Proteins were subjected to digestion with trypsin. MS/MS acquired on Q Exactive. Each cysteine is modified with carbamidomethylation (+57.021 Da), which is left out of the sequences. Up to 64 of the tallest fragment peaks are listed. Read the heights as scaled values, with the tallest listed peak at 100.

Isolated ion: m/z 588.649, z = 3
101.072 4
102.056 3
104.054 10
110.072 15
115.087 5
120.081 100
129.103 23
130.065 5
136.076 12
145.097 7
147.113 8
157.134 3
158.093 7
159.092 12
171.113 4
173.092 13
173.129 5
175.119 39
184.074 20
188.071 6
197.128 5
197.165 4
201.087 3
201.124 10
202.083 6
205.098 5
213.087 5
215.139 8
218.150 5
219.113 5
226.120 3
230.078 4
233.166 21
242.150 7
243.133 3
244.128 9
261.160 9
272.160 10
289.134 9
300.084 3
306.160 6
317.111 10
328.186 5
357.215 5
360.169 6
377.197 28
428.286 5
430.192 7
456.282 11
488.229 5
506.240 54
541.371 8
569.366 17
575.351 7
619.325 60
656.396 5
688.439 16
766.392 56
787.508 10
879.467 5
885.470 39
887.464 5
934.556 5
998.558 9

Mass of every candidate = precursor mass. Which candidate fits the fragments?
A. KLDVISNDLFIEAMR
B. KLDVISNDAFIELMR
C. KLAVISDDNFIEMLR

KLDVISNDLFIEAMR, choice A. b and y ions matched to peaks: 12 for A, 8 for B and 1 for C.

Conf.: 0.99
Peaks accounted for: {"120.081": "immonium F", "619.325": "y5", "766.392": "y6", "506.240": "y4", "175.119": "y1", "885.470": "b8", "377.197": "y3", "233.166": "internal LF-CO", "569.366": "b5", "173.092": "internal EA-CO", "456.282": "b4", "317.111": "internal SND", "201.124": "internal IS", "104.054": "immonium M", "261.160": "internal LF", "998.558": "b9", "289.134": "y2-NH3", "541.371": "a5", "215.139": "internal IE-CO", "158.093": "y1-NH3", "430.192": "internal ISND", "202.083": "internal SN", "360.169": "y3-NH3", "306.160": "y2", "328.186": "internal LDV", "488.229": "y4-H2O", "357.215": "b3", "656.396": "b6", "428.286": "a4", "173.129": "internal IS-CO", "230.078": "internal ND", "243.133": "internal IE", "201.087": "internal EA", "102.056": "immonium E"}